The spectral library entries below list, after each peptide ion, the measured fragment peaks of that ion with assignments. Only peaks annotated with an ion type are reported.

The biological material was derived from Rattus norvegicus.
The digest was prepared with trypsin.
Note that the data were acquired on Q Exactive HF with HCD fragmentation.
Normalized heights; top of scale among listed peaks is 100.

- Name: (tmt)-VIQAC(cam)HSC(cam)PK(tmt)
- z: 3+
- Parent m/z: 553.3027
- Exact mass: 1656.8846
m/z, RelativeIntensity, label
101.071, 9, Q immonium
110.072, 100, H immonium
133.043, 17, C(cam) immonium
230.171, 56, whole tag
329.240, 8, b1
429.225, 8, y5 2+
442.324, 7, b2
469.756, 11, b6 2+
473.330, 69, y2
504.265, 6, b7-H2O 2+
504.769, 7, b7-NH3 2+
513.272, 14, b7 2+
547.302, 25, p-H2O 3+
570.378, 18, b3
633.362, 20, y3
641.423, 26, b4
720.395, 35, y4
773.451, 10, a5
801.449, 32, b5
857.440, 7, y5
P(correct): 99%

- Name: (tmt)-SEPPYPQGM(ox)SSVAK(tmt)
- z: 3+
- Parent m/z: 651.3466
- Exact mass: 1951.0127
m/z, RelativeIntensity, label
230.171, 62, whole tag
283.140, 18, internal PQG
376.276, 60, y1
430.177, 11, internal PQGM(ox)
446.247, 40, b2
447.314, 57, y2
543.299, 30, b3
546.384, 25, y3
575.313, 24, y9 2+
720.445, 26, y5
775.419, 37, a5
803.413, 100, b5
860.507, 18, y7-CH4SO
924.499, 13, y7
1028.526, 8, b7
P(correct): 99%